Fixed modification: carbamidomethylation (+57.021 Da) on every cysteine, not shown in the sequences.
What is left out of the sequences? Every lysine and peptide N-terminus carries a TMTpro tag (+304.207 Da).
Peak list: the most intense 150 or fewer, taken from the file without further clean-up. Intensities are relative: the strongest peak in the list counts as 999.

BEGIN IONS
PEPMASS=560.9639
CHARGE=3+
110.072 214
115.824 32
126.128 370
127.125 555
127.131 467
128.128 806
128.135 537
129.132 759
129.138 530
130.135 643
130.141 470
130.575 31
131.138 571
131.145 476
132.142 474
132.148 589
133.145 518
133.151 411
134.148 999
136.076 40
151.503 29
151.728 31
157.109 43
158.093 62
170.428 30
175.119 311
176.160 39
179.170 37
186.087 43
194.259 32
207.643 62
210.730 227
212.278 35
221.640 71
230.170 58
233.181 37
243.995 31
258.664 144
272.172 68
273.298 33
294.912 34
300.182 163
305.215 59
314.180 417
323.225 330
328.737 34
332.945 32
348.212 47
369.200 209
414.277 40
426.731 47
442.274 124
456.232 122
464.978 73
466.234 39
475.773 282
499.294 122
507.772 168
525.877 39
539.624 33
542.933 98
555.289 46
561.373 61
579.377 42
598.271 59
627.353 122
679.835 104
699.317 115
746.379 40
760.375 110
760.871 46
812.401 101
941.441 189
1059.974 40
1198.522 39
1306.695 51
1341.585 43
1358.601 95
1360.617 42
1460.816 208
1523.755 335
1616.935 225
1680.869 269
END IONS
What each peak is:
175.12  y1 +R
369.20  y3 +GH
598.27  y5 +ND
699.32  y6 +T
812.40  y7 +L
941.44  y8 +E
442.27  b1 +H
221.64  b1^2
499.29  b2 +G
627.35  b3 +Q
314.18  b3^2
157.11  y1-H2O
158.09  y1-NH3
426.73  b5-NH3^2
414.28  a1
555.29  prec-NH3^3
1680.87  prec
110.07  immonium H
305.22  tag ion
126.13  tag reporter
127.13  tag reporter
127.13  tag reporter
128.13  tag reporter
128.14  tag reporter
129.13  tag reporter
129.14  tag reporter
130.14  tag reporter
130.14  tag reporter
131.14  tag reporter
131.15  tag reporter
132.14  tag reporter
132.15  tag reporter
133.15  tag reporter
133.15  tag reporter
134.15  tag reporter
Leading candidate: HGQIELTNDGHR (confidence 99%)
Modifications: only the fixed ones; Molecular formula: C64[13C]7H114N22[15N]2O23; Monoisotopic mass: 1679.8664 Da; Precursor error: +2.1 ppm; Intensity explained: 75%; Cleavages seen: 9 of 11; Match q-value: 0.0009; Organism: Python bivittatus; Order not fixed by the main ion series: N8-D9, G10-H11

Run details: Biological source: Python bivittatus. Sample details: material: heart ventricle tissue; mixed: pooled feeding timepoints (TMT multiplex). Peptides were generated by digestion with trypsin. Tandem mass spectra were obtained on Q Exactive HF-X. The peak lists were processed by MaxQuant, which moves fragments of known charge to their 1+ m/z.